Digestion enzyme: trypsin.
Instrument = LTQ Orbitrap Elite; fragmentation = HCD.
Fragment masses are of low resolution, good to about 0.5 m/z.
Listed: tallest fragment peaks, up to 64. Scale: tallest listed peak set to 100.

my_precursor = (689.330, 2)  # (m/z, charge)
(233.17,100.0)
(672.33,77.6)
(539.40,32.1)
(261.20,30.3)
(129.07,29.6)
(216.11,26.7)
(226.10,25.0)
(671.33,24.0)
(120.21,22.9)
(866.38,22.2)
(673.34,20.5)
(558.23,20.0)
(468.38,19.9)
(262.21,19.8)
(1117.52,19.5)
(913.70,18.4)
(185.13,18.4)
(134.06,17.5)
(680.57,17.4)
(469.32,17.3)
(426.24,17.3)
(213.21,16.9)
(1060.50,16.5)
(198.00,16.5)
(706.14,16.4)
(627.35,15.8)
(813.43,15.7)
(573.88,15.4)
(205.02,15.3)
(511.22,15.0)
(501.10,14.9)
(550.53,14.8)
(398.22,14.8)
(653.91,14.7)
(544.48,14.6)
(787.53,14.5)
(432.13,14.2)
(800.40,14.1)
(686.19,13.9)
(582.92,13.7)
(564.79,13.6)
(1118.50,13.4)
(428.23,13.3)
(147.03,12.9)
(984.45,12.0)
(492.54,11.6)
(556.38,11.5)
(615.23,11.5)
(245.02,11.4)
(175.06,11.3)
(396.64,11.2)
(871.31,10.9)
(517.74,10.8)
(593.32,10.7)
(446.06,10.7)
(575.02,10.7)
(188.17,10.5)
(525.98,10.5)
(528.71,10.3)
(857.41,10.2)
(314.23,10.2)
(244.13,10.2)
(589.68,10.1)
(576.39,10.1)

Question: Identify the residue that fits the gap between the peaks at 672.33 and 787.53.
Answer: The gap comes to 115.20. The residue that fits is aspartate (D), residue mass 115.03.

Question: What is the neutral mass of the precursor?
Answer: 1376.645 Da, found by subtracting 1.00728 from the m/z and multiplying the difference by 2.

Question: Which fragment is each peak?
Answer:
* 120.21 = immonium F
* 134.06 = y1
* 205.02 = y2
* 233.17 = a2
* 261.20 = b2
* 672.33 = y6
* 673.34 = y6 isotope
* 680.57 = p-H2O++
* 787.53 = y7
* 1060.50 = b9
* 1117.52 = y10
* 1118.50 = y10 isotope

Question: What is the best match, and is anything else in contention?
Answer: LFNTDDPKELAD
Confidence: secure, 99%